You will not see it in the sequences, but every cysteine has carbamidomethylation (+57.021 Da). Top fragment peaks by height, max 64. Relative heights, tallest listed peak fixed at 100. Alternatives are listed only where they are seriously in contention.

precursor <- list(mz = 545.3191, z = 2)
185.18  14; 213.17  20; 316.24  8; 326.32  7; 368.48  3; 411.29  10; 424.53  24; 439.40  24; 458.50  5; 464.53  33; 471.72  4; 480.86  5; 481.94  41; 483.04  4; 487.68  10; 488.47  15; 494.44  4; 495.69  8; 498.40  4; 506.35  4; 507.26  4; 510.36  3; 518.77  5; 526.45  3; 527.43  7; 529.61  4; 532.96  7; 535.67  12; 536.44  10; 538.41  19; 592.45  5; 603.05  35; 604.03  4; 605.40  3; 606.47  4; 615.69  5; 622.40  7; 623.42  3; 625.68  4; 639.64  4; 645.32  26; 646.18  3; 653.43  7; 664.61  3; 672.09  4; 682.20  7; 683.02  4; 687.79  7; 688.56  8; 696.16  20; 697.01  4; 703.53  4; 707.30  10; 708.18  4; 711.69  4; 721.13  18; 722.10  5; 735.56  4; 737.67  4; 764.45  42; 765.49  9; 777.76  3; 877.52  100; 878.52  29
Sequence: VLLGDANFLK - 0.99
Elemental formula: C51H84N12O14
Calculated monoisotopic mass: 1088.6230 Da
Precursor error: +0.6 ppm
Cleavages seen: 4 of 9
Observed mass: 1088.624 Da
Order not fixed by the main ion series: V1-L2, A6-K10
What each peak is: 185.18 a2; 213.17 b2; 326.32 b3; 439.40 y8++; 498.40 b5; 592.45 y5; 707.30 y6; 708.18 y6 isotope; 764.45 y7; 765.49 y7 isotope; 877.52 y8; 878.52 y8 isotope

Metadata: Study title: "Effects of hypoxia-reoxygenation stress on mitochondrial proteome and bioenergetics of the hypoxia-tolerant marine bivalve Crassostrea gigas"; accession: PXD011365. The sample is from Magallana gigas. Experimental condition: material: gill mitochondria; extract: phosphoprotein-enriched mitochondrial proteins. Digestion enzyme: trypsin. Fragment tolerance: 0.5 m/z.